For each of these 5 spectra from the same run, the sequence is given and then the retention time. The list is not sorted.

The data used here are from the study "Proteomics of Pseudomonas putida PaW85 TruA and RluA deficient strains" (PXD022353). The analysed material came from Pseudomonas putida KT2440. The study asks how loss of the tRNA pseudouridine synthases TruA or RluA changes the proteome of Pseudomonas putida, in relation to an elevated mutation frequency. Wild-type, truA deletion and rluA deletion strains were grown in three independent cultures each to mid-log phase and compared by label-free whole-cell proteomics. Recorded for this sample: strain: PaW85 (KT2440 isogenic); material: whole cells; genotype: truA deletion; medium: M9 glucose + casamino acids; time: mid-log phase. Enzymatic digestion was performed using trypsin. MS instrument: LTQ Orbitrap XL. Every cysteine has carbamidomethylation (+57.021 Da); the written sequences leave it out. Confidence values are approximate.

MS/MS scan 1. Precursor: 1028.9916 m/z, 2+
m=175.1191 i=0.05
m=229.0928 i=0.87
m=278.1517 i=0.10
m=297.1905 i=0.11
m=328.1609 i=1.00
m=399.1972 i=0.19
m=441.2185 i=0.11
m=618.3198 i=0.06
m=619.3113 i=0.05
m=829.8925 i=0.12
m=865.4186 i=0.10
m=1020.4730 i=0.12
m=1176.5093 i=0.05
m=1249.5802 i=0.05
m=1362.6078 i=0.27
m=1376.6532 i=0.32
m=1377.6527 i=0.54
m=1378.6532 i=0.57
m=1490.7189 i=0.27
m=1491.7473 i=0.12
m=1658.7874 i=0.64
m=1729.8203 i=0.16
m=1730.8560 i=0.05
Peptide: NNVAPAKWTYENIDYMK (confidence 98%)
Interpreted peaks:
m=175.1191 i=0.05 "none"
m=229.0928 i=0.87 "b2"
m=278.1517 i=0.10 "y2"
m=297.1905 i=0.11 "PAK internal"
m=328.1609 i=1.00 "b3"
m=399.1972 i=0.19 "b4"
m=441.2185 i=0.11 "y3"
m=618.3198 i=0.06 "none"
m=619.3113 i=0.05 "none"
m=829.8925 i=0.12 "y13^2"
m=865.4186 i=0.10 "y14^2"
m=1020.4730 i=0.12 "precursor-17^2"
m=1176.5093 i=0.05 "y9"
m=1249.5802 i=0.05 "none"
m=1362.6078 i=0.27 "y10"
m=1376.6532 i=0.32 "none"
m=1377.6527 i=0.54 "none"
m=1378.6532 i=0.57 "none"
m=1490.7189 i=0.27 "y11"
m=1491.7473 i=0.12 "none"
m=1658.7874 i=0.64 "y13"
m=1729.8203 i=0.16 "y14"
m=1730.8560 i=0.05 "none"
RT (min): 146.6

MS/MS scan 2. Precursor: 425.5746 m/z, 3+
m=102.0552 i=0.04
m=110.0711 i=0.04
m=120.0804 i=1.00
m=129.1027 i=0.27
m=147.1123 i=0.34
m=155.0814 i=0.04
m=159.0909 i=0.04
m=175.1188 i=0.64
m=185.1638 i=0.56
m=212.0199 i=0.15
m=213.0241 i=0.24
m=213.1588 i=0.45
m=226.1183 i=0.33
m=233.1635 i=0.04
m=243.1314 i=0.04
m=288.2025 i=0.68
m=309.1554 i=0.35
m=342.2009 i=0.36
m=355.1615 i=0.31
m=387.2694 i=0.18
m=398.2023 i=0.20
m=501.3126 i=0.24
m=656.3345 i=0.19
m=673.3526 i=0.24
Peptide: VLEFLGDNVIR (confidence 99%)
Interpreted peaks:
m=102.0552 i=0.04 "Imm-E"
m=110.0711 i=0.04 "none"
m=120.0804 i=1.00 "Imm-F"
m=129.1027 i=0.27 "none"
m=147.1123 i=0.34 "none"
m=155.0814 i=0.04 "none"
m=159.0909 i=0.04 "none"
m=175.1188 i=0.64 "y1"
m=185.1638 i=0.56 "a2"
m=212.0199 i=0.15 "none"
m=213.0241 i=0.24 "none"
m=213.1588 i=0.45 "b2"
m=226.1183 i=0.33 "none"
m=233.1635 i=0.04 "none"
m=243.1314 i=0.04 "LE internal"
m=288.2025 i=0.68 "y2"
m=309.1554 i=0.35 "none"
m=342.2009 i=0.36 "b3"
m=355.1615 i=0.31 "none"
m=387.2694 i=0.18 "y3"
m=398.2023 i=0.20 "none"
m=501.3126 i=0.24 "y4"
m=656.3345 i=0.19 "y6-17"
m=673.3526 i=0.24 "none"
RT (min): 177.6

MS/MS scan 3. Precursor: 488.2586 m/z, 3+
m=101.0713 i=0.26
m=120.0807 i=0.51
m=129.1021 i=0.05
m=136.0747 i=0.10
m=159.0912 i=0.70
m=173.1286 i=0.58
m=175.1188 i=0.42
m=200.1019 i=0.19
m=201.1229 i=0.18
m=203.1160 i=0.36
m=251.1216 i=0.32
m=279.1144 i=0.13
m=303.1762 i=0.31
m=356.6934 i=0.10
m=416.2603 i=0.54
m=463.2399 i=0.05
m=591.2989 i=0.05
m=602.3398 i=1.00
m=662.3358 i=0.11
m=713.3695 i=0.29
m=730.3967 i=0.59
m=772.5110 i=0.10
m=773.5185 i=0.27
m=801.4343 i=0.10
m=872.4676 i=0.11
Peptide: FMLAQAAQWLQR (confidence 99%)
Interpreted peaks:
m=101.0713 i=0.26 "Imm-Q"
m=120.0807 i=0.51 "Imm-F"
m=129.1021 i=0.05 "none"
m=136.0747 i=0.10 "none"
m=159.0912 i=0.70 "Imm-W"
m=173.1286 i=0.58 "none"
m=175.1188 i=0.42 "y1"
m=200.1019 i=0.19 "AQ internal"
m=201.1229 i=0.18 "none"
m=203.1160 i=0.36 "none"
m=251.1216 i=0.32 "a2"
m=279.1144 i=0.13 "b2"
m=303.1762 i=0.31 "y2"
m=356.6934 i=0.10 "none"
m=416.2603 i=0.54 "y3"
m=463.2399 i=0.05 "b4"
m=591.2989 i=0.05 "b5"
m=602.3398 i=1.00 "y4"
m=662.3358 i=0.11 "b6"
m=713.3695 i=0.29 "y5-17"
m=730.3967 i=0.59 "y5"
m=772.5110 i=0.10 "none"
m=773.5185 i=0.27 "none"
m=801.4343 i=0.10 "y6"
m=872.4676 i=0.11 "y7"
RT (min): 211.9

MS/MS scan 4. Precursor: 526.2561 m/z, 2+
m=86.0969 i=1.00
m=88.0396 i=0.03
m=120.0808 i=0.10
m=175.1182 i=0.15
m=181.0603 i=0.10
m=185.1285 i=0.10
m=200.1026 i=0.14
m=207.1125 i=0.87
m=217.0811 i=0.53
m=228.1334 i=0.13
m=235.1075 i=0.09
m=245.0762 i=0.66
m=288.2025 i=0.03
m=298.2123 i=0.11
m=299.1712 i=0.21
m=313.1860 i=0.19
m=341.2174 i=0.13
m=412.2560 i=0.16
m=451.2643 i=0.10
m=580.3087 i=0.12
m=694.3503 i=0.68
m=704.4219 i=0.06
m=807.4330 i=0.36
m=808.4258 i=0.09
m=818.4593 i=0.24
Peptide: DEINEYLR (confidence 99%)
Interpreted peaks:
m=86.0969 i=1.00 "Imm-L/I"
m=88.0396 i=0.03 "a1"
m=120.0808 i=0.10 "none"
m=175.1182 i=0.15 "y1"
m=181.0603 i=0.10 "none"
m=185.1285 i=0.10 "none"
m=200.1026 i=0.14 "none"
m=207.1125 i=0.87 "none"
m=217.0811 i=0.53 "a2"
m=228.1334 i=0.13 "IN internal"
m=235.1075 i=0.09 "none"
m=245.0762 i=0.66 "b2"
m=288.2025 i=0.03 "y2"
m=298.2123 i=0.11 "none"
m=299.1712 i=0.21 "none"
m=313.1860 i=0.19 "none"
m=341.2174 i=0.13 "none"
m=412.2560 i=0.16 "none"
m=451.2643 i=0.10 "y3"
m=580.3087 i=0.12 "y4"
m=694.3503 i=0.68 "y5"
m=704.4219 i=0.06 "none"
m=807.4330 i=0.36 "y6"
m=808.4258 i=0.09 "none"
m=818.4593 i=0.24 "none"
RT (min): 118.0

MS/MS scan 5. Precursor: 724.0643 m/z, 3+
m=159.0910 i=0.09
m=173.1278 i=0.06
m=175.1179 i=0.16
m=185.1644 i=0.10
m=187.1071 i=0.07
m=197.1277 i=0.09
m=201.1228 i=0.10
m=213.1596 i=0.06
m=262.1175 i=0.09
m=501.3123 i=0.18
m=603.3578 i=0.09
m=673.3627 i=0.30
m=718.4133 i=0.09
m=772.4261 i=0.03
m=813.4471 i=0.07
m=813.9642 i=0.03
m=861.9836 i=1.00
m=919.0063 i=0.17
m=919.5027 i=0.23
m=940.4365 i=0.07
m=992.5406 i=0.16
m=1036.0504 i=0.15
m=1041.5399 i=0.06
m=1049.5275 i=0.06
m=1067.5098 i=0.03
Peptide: VSFNPAVDRLWLVGDLVNR (confidence 99%)
Interpreted peaks:
m=159.0910 i=0.09 "Imm-W"
m=173.1278 i=0.06 "none"
m=175.1179 i=0.16 "y1"
m=185.1644 i=0.10 "LV-28 internal"
m=187.1071 i=0.07 "b2"
m=197.1277 i=0.09 "none"
m=201.1228 i=0.10 "none"
m=213.1596 i=0.06 "LV internal"
m=262.1175 i=0.09 "FN internal"
m=501.3123 i=0.18 "y4"
m=603.3578 i=0.09 "none"
m=673.3627 i=0.30 "y6"
m=718.4133 i=0.09 "none"
m=772.4261 i=0.03 "y7"
m=813.4471 i=0.07 "y14^2"
m=813.9642 i=0.03 "none"
m=861.9836 i=1.00 "y15^2"
m=919.0063 i=0.17 "y16^2"
m=919.5027 i=0.23 "y16^2 13C"
m=940.4365 i=0.07 "none"
m=992.5406 i=0.16 "y17^2"
m=1036.0504 i=0.15 "y18^2"
m=1041.5399 i=0.06 "none"
m=1049.5275 i=0.06 "none"
m=1067.5098 i=0.03 "none"
RT (min): 228.3